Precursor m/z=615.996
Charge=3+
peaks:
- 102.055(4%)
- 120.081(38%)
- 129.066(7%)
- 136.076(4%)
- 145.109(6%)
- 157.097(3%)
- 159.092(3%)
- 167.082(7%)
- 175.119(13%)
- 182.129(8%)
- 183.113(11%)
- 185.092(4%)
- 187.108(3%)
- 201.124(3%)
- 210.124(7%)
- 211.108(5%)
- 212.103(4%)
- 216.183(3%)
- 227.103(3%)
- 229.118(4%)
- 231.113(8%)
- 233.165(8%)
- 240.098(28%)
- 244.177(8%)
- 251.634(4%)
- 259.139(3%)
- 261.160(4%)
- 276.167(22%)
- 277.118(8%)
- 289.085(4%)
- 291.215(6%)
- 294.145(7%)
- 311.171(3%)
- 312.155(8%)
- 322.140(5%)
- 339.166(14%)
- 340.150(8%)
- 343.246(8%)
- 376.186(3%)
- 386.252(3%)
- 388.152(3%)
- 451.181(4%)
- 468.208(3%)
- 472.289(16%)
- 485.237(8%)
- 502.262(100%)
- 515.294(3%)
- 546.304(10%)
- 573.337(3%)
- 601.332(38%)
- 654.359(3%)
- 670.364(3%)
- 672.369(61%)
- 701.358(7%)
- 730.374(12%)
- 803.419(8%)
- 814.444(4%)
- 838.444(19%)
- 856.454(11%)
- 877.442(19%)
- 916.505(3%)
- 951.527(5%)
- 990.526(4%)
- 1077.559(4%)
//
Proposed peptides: {"[iTRAQ4plex]-VVEEAPSIFLDPETR": 0.99}
Molecular formula: C80[13C]3H132N19[15N]O27
Backbone bonds with an ion: 12 of 14
Source protein: Propionyl-CoA carboxylase alpha chain, mitochondrial (Pcca, Q91ZA3)
Organism: Mus musculus
Residues the ladder does not order: L10-D11, P12-E13
Fragment annotation: 102.055 E immonium; 120.081 F immonium; 145.109 cleaved tag; 157.097 internal-PS-28; 167.082 internal-PS-18; 175.119 y1; 183.113 internal-SI-18; 185.092 internal-PS; 201.124 internal-SI; 211.108 internal-VE-18; 216.183 a1; 227.103 internal-PE; 229.118 internal-VE; 233.165 internal-IF-28; 244.177 b1; 251.634 y4^2+; 259.139 y2-17; 261.160 internal-IF; 276.167 y2; 343.246 b2; 376.186 internal-FLD; 472.289 b3; 485.237 y4-17; 502.262 y4; 573.337 a4; 601.332 b4; 654.359 b5-18; 672.369 b5; 730.374 y6; 838.444 b7-18; 856.454 b7; 877.442 y7; 951.527 b8-18; 990.526 y8; 1077.559 y9

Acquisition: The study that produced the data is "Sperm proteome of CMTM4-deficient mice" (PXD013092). Source species: Mus musculus. Conditions of this sample: material: sperm; itraq mix: Cmtm4 knockout and wild type. Digestion of the proteins employed trypsin. Instrument used: Q Exactive.